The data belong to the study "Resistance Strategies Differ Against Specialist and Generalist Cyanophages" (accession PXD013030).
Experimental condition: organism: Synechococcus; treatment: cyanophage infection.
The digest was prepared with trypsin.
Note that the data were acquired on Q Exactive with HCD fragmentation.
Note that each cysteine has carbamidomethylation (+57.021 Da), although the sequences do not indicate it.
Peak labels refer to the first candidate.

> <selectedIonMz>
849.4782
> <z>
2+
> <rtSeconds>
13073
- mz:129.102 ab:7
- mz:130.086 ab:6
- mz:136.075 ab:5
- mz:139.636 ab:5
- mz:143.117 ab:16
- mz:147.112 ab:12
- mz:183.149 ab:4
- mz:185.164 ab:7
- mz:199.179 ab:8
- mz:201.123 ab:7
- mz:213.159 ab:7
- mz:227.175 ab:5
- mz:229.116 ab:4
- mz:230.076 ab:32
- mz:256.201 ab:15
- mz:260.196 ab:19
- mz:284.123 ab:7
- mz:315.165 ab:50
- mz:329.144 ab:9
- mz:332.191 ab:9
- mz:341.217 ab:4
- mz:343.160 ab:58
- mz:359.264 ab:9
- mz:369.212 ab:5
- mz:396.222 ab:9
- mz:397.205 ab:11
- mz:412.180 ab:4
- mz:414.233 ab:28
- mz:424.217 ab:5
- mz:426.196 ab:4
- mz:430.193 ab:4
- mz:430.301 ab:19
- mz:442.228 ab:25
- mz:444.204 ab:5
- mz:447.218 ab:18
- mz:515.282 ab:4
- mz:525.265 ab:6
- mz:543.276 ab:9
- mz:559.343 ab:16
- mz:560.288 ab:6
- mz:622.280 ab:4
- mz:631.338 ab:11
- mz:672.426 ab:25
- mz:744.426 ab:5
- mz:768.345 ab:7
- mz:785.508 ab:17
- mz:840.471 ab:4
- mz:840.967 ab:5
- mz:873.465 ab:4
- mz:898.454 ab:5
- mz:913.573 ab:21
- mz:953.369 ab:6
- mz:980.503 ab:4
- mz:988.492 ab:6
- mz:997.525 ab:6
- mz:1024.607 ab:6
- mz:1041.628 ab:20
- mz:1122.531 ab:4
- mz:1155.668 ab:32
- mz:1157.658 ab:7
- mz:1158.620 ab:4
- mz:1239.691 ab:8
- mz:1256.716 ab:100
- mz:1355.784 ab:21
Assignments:
mz,ion
1256.716,y11
343.160,b4
315.165,a4
1155.668,y10
230.076,b3
414.233,a5
672.426,y6
442.228,b5
913.573,y8
1355.784,y12
1041.628,y9
260.196,y2
430.301,y4
785.508,y7
559.343,y5
147.112,y1
359.264,y3
543.276,b6
1239.691,y11-NH3
199.179,int. IL-CO
201.123,int. VT
768.345,b8-NH3
129.102,y1-H2O
185.164,int. LV-CO
213.159,int. LV
130.086,y1-NH3
525.265,b6-H2O
1024.607,y9-NH3
424.217,b5-H2O
840.967,parent-H2O++ 13C
227.175,int. IL
515.282,a6
229.116,int. DL
840.471,parent-H2O++
Call: GGDLVTNQQILEAVLK
Confidence in the match: fairly high, 90%
Competing matches: none close
Mods: none; Molecular formula: C74H128N20O25; Theoretical neutral mass: 1696.9359 Da; Bonds covered: 13 of 15; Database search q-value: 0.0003; Residues whose order the peaks leave open: G1-D3